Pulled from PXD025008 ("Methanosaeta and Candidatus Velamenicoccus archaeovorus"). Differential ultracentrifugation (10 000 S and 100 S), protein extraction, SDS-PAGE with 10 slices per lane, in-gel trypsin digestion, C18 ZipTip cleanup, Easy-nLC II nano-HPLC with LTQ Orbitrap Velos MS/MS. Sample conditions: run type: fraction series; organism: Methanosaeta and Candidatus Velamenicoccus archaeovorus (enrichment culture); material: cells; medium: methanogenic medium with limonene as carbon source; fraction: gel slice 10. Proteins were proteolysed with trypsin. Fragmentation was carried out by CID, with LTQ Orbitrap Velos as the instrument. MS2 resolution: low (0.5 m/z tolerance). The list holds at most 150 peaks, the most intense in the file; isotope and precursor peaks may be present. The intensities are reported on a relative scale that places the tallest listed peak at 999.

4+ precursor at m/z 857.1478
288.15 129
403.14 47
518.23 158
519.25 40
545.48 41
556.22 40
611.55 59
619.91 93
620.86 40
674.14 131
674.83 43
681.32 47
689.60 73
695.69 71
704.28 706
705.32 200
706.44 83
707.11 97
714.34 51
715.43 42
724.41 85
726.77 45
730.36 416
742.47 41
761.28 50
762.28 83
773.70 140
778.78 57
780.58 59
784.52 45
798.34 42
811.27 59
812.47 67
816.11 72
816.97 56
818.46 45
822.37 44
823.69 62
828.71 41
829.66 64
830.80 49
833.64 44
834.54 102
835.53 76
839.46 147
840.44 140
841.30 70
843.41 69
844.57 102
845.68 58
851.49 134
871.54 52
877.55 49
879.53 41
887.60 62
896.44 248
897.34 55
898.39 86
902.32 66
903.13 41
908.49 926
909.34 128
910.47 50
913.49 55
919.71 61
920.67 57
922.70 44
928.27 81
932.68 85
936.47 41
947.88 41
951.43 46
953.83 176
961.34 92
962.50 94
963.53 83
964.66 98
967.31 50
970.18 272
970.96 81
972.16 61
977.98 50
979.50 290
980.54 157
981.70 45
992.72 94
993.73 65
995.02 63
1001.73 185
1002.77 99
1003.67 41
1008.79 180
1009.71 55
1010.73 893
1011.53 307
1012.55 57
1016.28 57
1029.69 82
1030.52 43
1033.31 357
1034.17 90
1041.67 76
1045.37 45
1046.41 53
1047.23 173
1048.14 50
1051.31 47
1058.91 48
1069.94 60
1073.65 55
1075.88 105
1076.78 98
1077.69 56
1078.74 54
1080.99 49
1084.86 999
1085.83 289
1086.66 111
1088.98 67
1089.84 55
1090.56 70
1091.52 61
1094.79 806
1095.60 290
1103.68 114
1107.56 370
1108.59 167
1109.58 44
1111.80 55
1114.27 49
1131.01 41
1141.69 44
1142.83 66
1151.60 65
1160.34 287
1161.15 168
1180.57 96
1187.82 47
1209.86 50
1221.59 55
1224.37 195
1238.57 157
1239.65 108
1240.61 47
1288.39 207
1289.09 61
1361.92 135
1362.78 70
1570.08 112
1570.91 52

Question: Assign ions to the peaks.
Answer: 704.28 y5, 979.50 y7, 1107.56 y8, 1238.57 y9, 619.91 y9 2+, 1075.88 y27 3+, 681.32 b6, 879.53 b8, 1180.57 b11, 773.70 b14 2+, 896.44 b16 2+, 953.83 b17 2+, 1010.73 b18 2+, 1094.79 b20 2+, 1160.34 b21 2+, 1224.37 b22 2+, 1288.39 b23 2+, 1361.92 b24 2+, 1221.59 y9-NH3, 762.28 b7-H2O, 288.15 b3 or y2, 518.23 y4 or b5, 851.49 y6 or a8, 1570.08 y26 2+ or b27 2+, 705.32 y5 iso1, 1108.59 y8 iso1, 1239.65 y9 iso1

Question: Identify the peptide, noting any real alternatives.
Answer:
- LSSTEYVVEGDDLHFVNNPAMQQFWDDIR	very strong, 99%

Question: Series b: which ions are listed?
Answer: b6, b8, b11, b14, b16, b17, b18, b20, b21, b22, b23 and b24.

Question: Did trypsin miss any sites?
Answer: Zero.

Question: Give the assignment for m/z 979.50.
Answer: Peak m/z 979.50 -> y7: the last 7 residues (QFWDDIR), charge 1+.

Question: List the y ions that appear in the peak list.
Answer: y5, y7, y8, y9 and y27.